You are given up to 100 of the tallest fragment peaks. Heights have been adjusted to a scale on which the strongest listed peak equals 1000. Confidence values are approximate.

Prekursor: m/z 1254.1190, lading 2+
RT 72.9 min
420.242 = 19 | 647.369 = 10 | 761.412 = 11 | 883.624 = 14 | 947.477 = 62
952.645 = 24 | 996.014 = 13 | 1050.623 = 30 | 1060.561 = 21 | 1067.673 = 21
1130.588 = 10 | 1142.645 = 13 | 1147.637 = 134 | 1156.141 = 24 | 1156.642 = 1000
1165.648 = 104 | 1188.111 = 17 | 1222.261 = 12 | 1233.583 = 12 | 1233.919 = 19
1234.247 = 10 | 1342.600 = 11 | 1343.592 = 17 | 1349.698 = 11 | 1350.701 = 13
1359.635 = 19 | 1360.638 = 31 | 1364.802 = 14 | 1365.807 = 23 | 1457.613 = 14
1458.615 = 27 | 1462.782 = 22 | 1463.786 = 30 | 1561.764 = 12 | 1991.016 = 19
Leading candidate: (+304.21)-DNINADLS(+79.97)DDS(+79.97)K(+304.21)K(+304.21) (0.99)
Mods: a TMTpro tag on the N-terminus, phosphorylation on S8, phosphorylation on S11, a TMTpro tag on K12 and a TMTpro tag on K13
Calculated mass: 2506.2175 Da
Precursor mass error: +2.4 ppm
Observed mass: 2506.223 Da
Identified fragments:
m/z 1147.637: y4-H2O
m/z 1165.648: y4
m/z 947.477: b6
m/z 1360.638: b10-H3PO4 13C
m/z 1050.623: y3
m/z 1463.786: y7-H3PO4 13C
m/z 952.645: y3-H3PO4
m/z 1462.782: y7-H3PO4
m/z 1060.561: b7
m/z 1067.673: y4-H3PO4
m/z 420.242: b1
m/z 1359.635: b10-H3PO4
m/z 883.624: y2
m/z 1457.613: b10
m/z 1350.701: y6-H3PO4 13C
m/z 761.412: b4
m/z 1349.698: y6-H3PO4
m/z 647.369: b3

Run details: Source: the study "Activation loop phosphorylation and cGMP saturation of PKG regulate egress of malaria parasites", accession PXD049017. Sample: Plasmodium falciparum 3D7. The study examines how stimulation loop phosphorylation (T695) and cGMP binding regulate the Plasmodium falciparum cGMP-dependent protein kinase PKG during egress. Schizonts from a PKG-GFP control line and rapamycin-treated T695A and T695E mutant lines were synchronised with compound 2, released for 15 minutes, and profiled by TMTpro 18-plex phosphoproteomics. All conditions are mixed in each run. Conditions of this sample: strain: 3D7; material: schizonts; treatment: compound 2 for 2 h then washout for 15 min; extract: phosphopeptides (SMOAC TiO2 and Fe-NTA), high pH reversed-phase fraction; tmt mix: PKG-GFP control, pkg T695A and pkg T695E lines (rapamycin treated), 3 biological x 2 technical replicates; fraction: 4. Cleavage enzyme: trypsin. Spectra from Orbitrap Eclipse, fragmentation method CID.